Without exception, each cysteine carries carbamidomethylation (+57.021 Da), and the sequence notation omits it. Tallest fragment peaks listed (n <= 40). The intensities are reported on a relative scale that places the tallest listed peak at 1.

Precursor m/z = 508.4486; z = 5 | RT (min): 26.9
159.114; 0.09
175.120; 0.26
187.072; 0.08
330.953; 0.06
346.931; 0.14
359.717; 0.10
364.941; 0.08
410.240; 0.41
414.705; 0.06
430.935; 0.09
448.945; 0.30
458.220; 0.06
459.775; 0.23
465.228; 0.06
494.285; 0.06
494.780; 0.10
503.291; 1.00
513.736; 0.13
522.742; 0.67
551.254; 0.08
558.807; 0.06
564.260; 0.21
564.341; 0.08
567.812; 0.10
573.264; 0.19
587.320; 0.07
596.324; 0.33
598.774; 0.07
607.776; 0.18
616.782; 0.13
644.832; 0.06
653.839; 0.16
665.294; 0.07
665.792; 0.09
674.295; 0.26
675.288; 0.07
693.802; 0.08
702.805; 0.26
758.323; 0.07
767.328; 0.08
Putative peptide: ERREEQTDTSDGESVTHHIRR
Confidence: 99%
Not ruled out: none
Modified residues: none | Formula: C100H164N38O40 | Precursor error: +3.9 ppm | Matched intensity: 84% | Cleavages seen: 12 of 20 | Protein: Guanine nucleotide-binding protein-like 1 (GNL1, P36915) | Residues: 42-62 | Measured neutral mass: 2537.207 Da
Matched peaks:
159.114; 0.09 "unassigned"
175.120; 0.26 "y1"
187.072; 0.08 "int GE"
330.953; 0.06 "unassigned"
346.931; 0.14 "unassigned"
359.717; 0.10 "y5(2+)"
364.941; 0.08 "unassigned"
410.240; 0.41 "y6(2+)"
414.705; 0.06 "b6(2+)"
430.935; 0.09 "unassigned"
448.945; 0.30 "unassigned"
458.220; 0.06 "unassigned"
459.775; 0.23 "y7(2+)"
465.228; 0.06 "b7(2+)"
494.285; 0.06 "y8-H2O(2+)"
494.780; 0.10 "y8-NH3(2+)"
503.291; 1.00 "y8(2+)"
513.736; 0.13 "b8-H2O(2+)"
522.742; 0.67 "b8(2+)"
551.254; 0.08 "unassigned"
558.807; 0.06 "y9-H2O(2+)"
564.260; 0.21 "b9-H2O(2+)"
564.341; 0.08 "y4-NH3"
567.812; 0.10 "y9(2+)"
573.264; 0.19 "b9(2+)"
587.320; 0.07 "y10-H2O(2+)"
596.324; 0.33 "y10(2+)"
598.774; 0.07 "unassigned"
607.776; 0.18 "b10-H2O(2+)"
616.782; 0.13 "b10(2+)"
644.832; 0.06 "y11-H2O(2+)"
653.839; 0.16 "y11(2+)"
665.294; 0.07 "b11-H2O(2+)"
665.792; 0.09 "b11-H2O(2+)+i"
674.295; 0.26 "b11(2+)"
675.288; 0.07 "unassigned"
693.802; 0.08 "b12-H2O(2+)"
702.805; 0.26 "b12(2+)"
758.323; 0.07 "b13-H2O(2+)"
767.328; 0.08 "b13(2+)"

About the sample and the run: The biological material was derived from Homo sapiens. Digested with trypsin. Frag. method: HCD.